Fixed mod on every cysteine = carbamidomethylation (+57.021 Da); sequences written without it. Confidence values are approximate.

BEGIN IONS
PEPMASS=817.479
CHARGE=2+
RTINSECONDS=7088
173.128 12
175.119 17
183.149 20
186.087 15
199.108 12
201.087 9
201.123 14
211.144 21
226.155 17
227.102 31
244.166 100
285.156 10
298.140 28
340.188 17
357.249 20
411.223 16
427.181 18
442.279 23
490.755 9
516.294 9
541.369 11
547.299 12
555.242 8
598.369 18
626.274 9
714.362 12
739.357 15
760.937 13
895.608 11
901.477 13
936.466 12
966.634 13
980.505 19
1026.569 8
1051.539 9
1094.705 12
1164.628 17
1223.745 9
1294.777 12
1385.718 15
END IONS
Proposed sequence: LPEAEQALQLALLPK, confident
Modifications: none
Molecular formula: C75H128N18O22
Theoretical neutral mass: 1632.9451 Da
Protein: Peptide chain release factor 1 (prfA, Q5LQM7)
Residues the ladder does not order: E5-Q6, L8-Q9, P14-K15
Ion assignments: 244.166 is y(2); 357.249 is y(3); 541.369 is y(5); 966.634 is y(9); 1223.745 is y(11); 1294.777 is y(12); 760.937 is y(14)++; 211.144 is b(2); 340.188 is b(3); 411.223 is b(4); 739.357 is b(7); 980.505 is b(9); 1164.628 is b(11); 226.155 is y(2)-H2O; 183.149 is a(2); 199.108 is int PE-CO; 201.087 is int EA; 227.102 is int PE; 298.140 is int PEA; 427.181 is int PEAE; 555.242 is int PEAEQ; 626.274 is int PEAEQA

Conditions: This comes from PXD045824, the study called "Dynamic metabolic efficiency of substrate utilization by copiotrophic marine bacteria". The study covers Alteromonas macleodii and Ruegeria pomeroyi DSS-3. The sample: strain: DSS-3; material: cells; medium: glucose + acetate. Digestion: trypsin. MS instrument: Orbitrap Fusion.